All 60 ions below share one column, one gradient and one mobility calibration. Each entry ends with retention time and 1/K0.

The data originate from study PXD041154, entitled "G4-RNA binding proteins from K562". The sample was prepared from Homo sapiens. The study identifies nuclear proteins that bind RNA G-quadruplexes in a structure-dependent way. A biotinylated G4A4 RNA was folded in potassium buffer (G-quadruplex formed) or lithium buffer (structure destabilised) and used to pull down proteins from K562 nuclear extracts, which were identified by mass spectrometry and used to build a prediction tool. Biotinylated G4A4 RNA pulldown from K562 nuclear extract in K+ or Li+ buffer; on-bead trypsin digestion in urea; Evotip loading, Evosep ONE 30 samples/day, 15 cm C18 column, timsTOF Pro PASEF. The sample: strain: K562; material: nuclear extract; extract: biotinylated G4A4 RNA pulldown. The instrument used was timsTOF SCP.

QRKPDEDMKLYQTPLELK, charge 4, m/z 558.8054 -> 1/K0 0.870, RT 21.9 min
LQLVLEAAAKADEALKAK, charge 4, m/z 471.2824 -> 1/K0 0.810, RT 32.2 min
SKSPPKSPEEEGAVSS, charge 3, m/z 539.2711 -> 1/K0 0.771, RT 9.0 min
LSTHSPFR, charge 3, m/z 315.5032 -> 1/K0 0.661, RT 13.7 min
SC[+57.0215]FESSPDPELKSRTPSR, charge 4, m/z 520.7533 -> 1/K0 0.813, RT 14.6 min
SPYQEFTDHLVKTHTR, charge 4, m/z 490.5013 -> 1/K0 0.752, RT 22.0 min
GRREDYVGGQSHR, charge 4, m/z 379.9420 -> 1/K0 0.703, RT 5.9 min
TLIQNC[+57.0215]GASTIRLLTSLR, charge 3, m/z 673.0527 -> 1/K0 0.946, RT 37.0 min
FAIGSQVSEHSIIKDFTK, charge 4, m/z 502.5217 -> 1/K0 0.796, RT 28.9 min
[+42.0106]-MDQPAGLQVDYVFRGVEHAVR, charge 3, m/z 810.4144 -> 1/K0 0.975, RT 38.8 min
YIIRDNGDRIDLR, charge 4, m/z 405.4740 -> 1/K0 0.784, RT 19.4 min
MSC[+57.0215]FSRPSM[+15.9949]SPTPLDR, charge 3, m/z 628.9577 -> 1/K0 0.824, RT 18.2 min
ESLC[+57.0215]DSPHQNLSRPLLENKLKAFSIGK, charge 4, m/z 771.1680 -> 1/K0 0.960, RT 25.7 min
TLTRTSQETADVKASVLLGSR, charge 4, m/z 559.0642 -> 1/K0 0.828, RT 20.8 min
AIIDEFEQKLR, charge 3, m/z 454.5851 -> 1/K0 0.771, RT 30.4 min
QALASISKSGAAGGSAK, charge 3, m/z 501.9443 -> 1/K0 0.824, RT 11.6 min
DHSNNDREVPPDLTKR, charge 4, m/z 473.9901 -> 1/K0 0.773, RT 11.8 min
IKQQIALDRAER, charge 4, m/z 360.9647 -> 1/K0 0.723, RT 12.1 min
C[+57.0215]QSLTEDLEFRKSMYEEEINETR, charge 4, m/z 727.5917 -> 1/K0 0.926, RT 29.0 min
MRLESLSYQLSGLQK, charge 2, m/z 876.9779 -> 1/K0 1.119, RT 29.2 min
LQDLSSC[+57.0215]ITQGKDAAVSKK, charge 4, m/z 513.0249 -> 1/K0 0.793, RT 18.3 min
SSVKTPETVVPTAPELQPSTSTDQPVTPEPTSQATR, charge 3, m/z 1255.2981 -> 1/K0 1.154, RT 24.0 min
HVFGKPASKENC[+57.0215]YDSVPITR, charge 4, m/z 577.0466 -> 1/K0 0.870, RT 15.3 min
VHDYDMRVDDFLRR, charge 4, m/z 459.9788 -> 1/K0 0.760, RT 24.3 min
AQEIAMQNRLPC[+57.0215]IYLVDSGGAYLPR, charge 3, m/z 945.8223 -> 1/K0 1.098, RT 36.4 min
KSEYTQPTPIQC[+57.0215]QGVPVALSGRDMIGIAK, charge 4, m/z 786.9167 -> 1/K0 1.014, RT 28.1 min
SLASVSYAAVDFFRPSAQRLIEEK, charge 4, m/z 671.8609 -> 1/K0 0.926, RT 40.1 min
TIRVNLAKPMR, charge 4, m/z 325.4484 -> 1/K0 0.689, RT 15.6 min
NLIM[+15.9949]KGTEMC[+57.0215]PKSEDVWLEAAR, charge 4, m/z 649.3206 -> 1/K0 0.889, RT 27.0 min
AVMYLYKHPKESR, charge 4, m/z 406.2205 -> 1/K0 0.690, RT 12.2 min
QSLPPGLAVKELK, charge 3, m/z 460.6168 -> 1/K0 0.799, RT 21.5 min
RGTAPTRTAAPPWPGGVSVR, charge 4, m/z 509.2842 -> 1/K0 0.884, RT 19.2 min
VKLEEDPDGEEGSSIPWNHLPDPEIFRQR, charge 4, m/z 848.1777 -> 1/K0 1.020, RT 32.1 min
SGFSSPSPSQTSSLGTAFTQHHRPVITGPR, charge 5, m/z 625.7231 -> 1/K0 0.910, RT 22.7 min
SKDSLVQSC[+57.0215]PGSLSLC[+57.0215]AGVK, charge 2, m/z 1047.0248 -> 1/K0 1.167, RT 22.9 min
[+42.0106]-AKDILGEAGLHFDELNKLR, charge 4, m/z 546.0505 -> 1/K0 0.818, RT 35.8 min
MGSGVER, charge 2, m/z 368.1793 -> 1/K0 0.700, RT 7.0 min
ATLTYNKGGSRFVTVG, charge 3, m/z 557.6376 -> 1/K0 0.771, RT 20.0 min
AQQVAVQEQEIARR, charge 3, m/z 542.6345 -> 1/K0 0.811, RT 14.5 min
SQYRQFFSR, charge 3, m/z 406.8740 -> 1/K0 0.737, RT 18.8 min
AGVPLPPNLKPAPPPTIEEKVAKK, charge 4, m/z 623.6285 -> 1/K0 0.909, RT 21.8 min
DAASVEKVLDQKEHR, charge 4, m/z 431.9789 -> 1/K0 0.693, RT 17.1 min
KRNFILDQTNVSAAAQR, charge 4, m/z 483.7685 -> 1/K0 0.770, RT 18.6 min
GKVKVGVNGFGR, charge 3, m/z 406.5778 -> 1/K0 0.739, RT 13.3 min
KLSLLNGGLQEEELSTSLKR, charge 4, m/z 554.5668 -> 1/K0 0.812, RT 27.7 min
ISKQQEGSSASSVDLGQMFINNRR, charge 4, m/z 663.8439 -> 1/K0 0.909, RT 25.0 min
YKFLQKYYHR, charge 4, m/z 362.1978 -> 1/K0 0.695, RT 16.1 min
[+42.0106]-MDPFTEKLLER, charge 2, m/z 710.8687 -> 1/K0 0.990, RT 38.0 min
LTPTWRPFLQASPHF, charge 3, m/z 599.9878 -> 1/K0 0.854, RT 34.6 min
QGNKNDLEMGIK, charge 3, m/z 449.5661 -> 1/K0 0.774, RT 15.2 min
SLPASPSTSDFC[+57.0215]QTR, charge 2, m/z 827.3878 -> 1/K0 1.021, RT 20.4 min
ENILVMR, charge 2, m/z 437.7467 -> 1/K0 0.755, RT 22.7 min
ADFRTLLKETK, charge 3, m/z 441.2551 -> 1/K0 0.738, RT 22.6 min
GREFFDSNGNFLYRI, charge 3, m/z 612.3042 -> 1/K0 0.813, RT 34.8 min
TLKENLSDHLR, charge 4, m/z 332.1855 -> 1/K0 0.689, RT 15.0 min
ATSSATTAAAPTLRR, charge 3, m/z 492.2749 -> 1/K0 0.800, RT 11.9 min
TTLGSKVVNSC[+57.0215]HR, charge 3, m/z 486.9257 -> 1/K0 0.765, RT 9.6 min
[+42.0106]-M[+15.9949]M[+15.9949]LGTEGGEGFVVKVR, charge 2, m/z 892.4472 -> 1/K0 1.128, RT 27.2 min
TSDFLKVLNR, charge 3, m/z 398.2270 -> 1/K0 0.714, RT 26.5 min
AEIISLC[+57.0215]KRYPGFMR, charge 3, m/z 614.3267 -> 1/K0 0.843, RT 25.3 min